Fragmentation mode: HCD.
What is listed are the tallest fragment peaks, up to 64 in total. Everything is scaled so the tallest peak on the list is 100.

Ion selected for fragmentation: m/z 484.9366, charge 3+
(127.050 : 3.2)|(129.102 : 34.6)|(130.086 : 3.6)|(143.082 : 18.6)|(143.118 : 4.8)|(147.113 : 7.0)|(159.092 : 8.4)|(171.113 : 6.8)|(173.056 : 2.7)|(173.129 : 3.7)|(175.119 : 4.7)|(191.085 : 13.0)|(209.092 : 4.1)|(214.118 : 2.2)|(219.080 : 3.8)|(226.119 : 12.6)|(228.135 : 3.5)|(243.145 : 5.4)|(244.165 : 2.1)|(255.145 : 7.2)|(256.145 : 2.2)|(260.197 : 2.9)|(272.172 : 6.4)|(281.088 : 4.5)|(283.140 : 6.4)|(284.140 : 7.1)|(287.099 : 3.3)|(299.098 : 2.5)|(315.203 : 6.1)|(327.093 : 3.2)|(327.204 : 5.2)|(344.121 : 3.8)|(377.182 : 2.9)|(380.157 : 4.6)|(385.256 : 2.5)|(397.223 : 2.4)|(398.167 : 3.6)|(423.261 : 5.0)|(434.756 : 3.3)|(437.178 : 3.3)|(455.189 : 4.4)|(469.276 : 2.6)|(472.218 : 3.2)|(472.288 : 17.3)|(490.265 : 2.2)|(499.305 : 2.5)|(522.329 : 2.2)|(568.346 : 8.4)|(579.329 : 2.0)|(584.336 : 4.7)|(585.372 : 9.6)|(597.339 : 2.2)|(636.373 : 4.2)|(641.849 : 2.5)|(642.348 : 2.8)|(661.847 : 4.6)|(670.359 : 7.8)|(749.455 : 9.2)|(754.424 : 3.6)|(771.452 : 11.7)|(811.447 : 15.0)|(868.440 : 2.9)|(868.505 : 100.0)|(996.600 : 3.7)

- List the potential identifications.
  IGN[Deamidated]GNKPWISLPR
Chance of being right: 98%

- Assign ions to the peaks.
  175.119 is y1 +R; 272.172 is y2 +P; 385.256 is y3 +L; 472.288 is y4 +S; 585.372 is y5 +I; 771.452 is y6 +W; 868.505 is y7 +P; 434.756 is y7++; 996.600 is y8 +K; 584.336 is y10++ +GN; 641.849 is y11++ +N[Deamidated]; 670.359 is y12++ +G; 171.113 is b2 +IG; 868.440 is b8; 255.145 is y2-NH3; 228.135 is y4-NH3++; 568.346 is y5-NH3; 754.424 is y6-NH3; 661.847 is y12-NH3++; 143.118 is a2; 173.056 is internal GN[Deamidated]; 243.145 is internal NK; 256.145 is internal PW-CO; 284.140 is internal PW; 287.099 is internal N[Deamidated]GN; 344.121 is internal GN[Deamidated]GN; 397.223 is internal PWI; 597.339 is internal PWISL; 159.092 is immonium W; 642.348 is y11++ 13C